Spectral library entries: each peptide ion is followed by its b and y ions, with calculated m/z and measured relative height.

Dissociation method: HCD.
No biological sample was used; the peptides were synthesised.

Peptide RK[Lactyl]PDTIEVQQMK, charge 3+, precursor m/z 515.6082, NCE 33
147.1128: 13 y1
179.1159: 2 b2^2
227.6423: 2 b3^2
267.6389: 1 y4^2
278.1533: 10 y2
285.1557: 3 b4^2
317.1731: 2 y5^2
335.6796: 15 b5^2
357.2245: 23 b2
392.2216: 1 b6^2
406.2119: 15 y3
456.7429: 1 b7^2
534.2704: 19 y4
569.3042: 50 b4
570.3064: 12 b9^2
633.3389: 38 y5
634.3357: 9 b10^2
670.3519: 100 b5
762.3815: 72 y6
783.4359: 21 b6
875.4655: 6 y7
912.4785: 21 b7
976.5132: 1 y8
1011.5469: 2 b8

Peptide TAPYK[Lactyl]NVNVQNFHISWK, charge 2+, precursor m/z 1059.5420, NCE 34
147.1128: 27 y1
173.0921: 16 b2
270.1448: 17 b3
333.1921: 30 y2
420.2242: 95 y3
433.2082: 6 b4
533.3082: 37 y4
633.3243: 10 b5
670.3671: 62 y5
743.3835: 8 y12^2
817.4355: 24 y6
843.4415: 5 y13^2
846.4356: 5 b7
931.4785: 30 y7
973.4996: 23 y15^2
1059.5370: 46 y8
1059.5469: 46 b9
1158.6055: 32 y9
1272.6484: 100 y10
1371.7168: 33 y11
1485.7598: 66 y12
1585.7758: 4 b13
1685.8759: 20 y13
1848.9391: 6 y14
1945.9919: 4 y15

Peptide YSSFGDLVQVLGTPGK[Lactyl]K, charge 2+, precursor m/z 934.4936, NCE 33
147.1128: 24 y1
347.2289: 11 y2
404.2504: 8 y3
501.3031: 100 y4
602.3508: 6 y5
659.3723: 26 y6
772.4564: 17 y7
871.5247: 13 y8
999.5833: 17 y9
1098.6517: 6 y10

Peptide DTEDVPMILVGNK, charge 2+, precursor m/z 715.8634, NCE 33
147.1128: 5 y1
217.0819: 33 b2
261.1557: 4 y2
318.1772: 20 y3
346.1245: 15 b3
417.2456: 22 y4
436.2571: 6 y8^2
461.1514: 46 b4
530.3297: 18 y5
560.2198: 5 b5
643.4138: 9 y6
774.4542: 5 y7
871.5070: 100 y8
901.3972: 1 b8
970.5754: 7 y9
1085.6023: 9 y10
1214.6449: 4 y11

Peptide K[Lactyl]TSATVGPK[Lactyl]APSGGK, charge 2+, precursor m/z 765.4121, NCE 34
147.1128: 5 y1
204.1343: 3 y2
261.1557: 8 y3
302.1711: 27 b2
348.1878: 5 y4
389.2031: 18 b3
435.7376: 3 y9^2
445.2405: 87 y5
460.2402: 3 b4
516.2776: 29 y6
561.2878: 4 b5
716.3937: 3 y7
717.3777: 3 b7
813.4465: 36 y8
870.4680: 100 y9
969.5364: 24 y10
1070.5841: 28 y11
1141.6212: 10 y12
1228.6532: 33 y13
1329.7009: 9 y14

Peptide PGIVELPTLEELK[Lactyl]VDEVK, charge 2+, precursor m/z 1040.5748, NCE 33
147.1128: 13 y1
155.0815: 73 b2
246.1812: 8 y2
268.1656: 100 b3
367.2340: 37 b4
490.2508: 14 y4
496.2766: 65 b5
589.3192: 14 y5
609.3607: 25 b6
789.4352: 19 y6
902.5193: 10 y7
1031.5619: 7 y8
1160.6045: 10 y9
1273.6886: 4 y10
1374.7362: 8 y11
1471.7891: 58 y12
1584.8730: 14 y13
1713.9156: 4 y14

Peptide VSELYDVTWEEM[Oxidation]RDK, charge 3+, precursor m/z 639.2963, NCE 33
147.1128: 60 y1
187.1077: 74 b2
262.1397: 15 y2
316.1503: 26 b3
418.2408: 15 y3
429.2344: 8 b4
505.2240: 16 y7^2
555.7479: 45 y8^2
565.2762: 20 y4
592.2977: 9 b5
605.2820: 37 y9^2
662.7955: 45 y10^2
694.3188: 31 y5
744.3272: 87 y11^2
800.8692: 55 y12^2
823.3615: 67 y6
865.3905: 43 y13^2
908.9066: 78 y14^2
1009.4407: 64 y7
1110.4884: 100 y8
1209.5569: 35 y9
1324.5837: 52 y10
1487.6471: 22 y11

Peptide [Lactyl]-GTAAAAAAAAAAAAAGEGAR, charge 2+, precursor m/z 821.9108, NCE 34
175.1190: 100 y1
231.0975: 8 b2
302.1347: 31 b3
303.1775: 22 y3
373.1718: 40 b4
444.2089: 61 b5
489.2416: 13 y5
515.2460: 44 b6
560.2787: 13 y6
586.2831: 27 b7
631.3158: 14 y7
657.3203: 20 b8
702.3529: 24 y8
728.3574: 15 b9
773.3900: 20 y9
799.3945: 13 b10
844.4272: 22 y10
915.4643: 25 y11
986.5014: 32 y12
1057.5385: 35 y13
1128.5756: 22 y14
1199.6127: 18 y15

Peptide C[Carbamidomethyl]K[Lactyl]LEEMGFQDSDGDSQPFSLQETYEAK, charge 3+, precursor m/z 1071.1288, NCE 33
147.1128: 79 y1
218.1499: 33 y2
510.2558: 43 y4
656.8246: 47 y11^2
868.4047: 45 y7
1068.5208: 65 y9
1312.6420: 100 y11